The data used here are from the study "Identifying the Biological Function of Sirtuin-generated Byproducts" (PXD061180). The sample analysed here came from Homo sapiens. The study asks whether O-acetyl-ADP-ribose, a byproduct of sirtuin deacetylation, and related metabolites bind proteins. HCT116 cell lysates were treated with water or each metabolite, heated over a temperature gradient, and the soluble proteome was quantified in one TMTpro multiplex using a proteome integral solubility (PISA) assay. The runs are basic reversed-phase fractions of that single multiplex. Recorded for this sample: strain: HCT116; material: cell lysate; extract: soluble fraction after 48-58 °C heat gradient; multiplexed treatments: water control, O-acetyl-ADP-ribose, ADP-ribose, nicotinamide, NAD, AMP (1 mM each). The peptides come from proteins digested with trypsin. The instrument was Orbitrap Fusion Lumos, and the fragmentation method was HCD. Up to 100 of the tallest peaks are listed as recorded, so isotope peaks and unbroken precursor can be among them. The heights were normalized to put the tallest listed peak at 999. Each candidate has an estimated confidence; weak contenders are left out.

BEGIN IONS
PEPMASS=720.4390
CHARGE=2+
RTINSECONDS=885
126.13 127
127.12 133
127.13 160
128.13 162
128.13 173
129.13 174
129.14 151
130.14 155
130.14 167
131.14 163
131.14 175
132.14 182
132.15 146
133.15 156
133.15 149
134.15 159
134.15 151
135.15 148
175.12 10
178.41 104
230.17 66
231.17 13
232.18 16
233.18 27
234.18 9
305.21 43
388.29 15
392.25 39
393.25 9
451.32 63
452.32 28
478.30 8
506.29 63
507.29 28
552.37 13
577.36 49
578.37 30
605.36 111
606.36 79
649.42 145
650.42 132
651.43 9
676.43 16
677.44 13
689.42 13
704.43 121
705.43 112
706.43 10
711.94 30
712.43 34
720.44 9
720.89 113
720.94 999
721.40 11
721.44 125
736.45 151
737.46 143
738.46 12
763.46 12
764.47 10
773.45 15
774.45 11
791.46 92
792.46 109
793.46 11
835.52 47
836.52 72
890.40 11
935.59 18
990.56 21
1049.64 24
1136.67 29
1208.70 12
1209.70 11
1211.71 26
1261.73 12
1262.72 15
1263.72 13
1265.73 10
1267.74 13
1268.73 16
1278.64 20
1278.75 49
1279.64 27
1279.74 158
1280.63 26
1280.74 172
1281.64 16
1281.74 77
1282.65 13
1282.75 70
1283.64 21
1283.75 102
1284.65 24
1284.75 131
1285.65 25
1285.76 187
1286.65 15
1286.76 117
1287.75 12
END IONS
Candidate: (tmtpro)-SNVVSPTK(tmtpro)
Match probability: 99%
Chemical formula: C51[13C]14H112N12[15N]4O19
Share of listed intensity explained: 56%
Backbone bonds with an ion: 7 of 7
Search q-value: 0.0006
Source protein: La-related protein 4 (LARP4, Q71RC2)
Organism: Homo sapiens
Order not shown by the fragments: none
Annotated peaks:
ion	m/z
y1	451.32
y2	552.37
y3	649.42
y4	736.45
y5	835.52
b1	392.25
b2	506.29
b3	605.36
b4	704.43
b5	791.46
b5-H2O	773.45
a2	478.30
a3	577.36
a4	676.43
a5	763.46
precursor++	720.44
tag ion	305.21
reporter	126.13
reporter	127.12
reporter	127.13
reporter	128.13
reporter	128.13
reporter	129.13
reporter	129.14
reporter	130.14
reporter	130.14
reporter	131.14
reporter	131.14
reporter	132.14
reporter	132.15
reporter	133.15
reporter	133.15
reporter	134.15
reporter	134.15
reporter	135.15
b1 M+1	393.25
y1 M+1	452.32
b2 M+1	507.29
a3 M+1	578.37
b3 M+1	606.36
a4 M+1	677.44
b4 M+1	705.43
b4 M+2	706.43
y4 M+1	737.46
y4 M+2	738.46
a5 M+1	764.47
b5-H2O M+1	774.45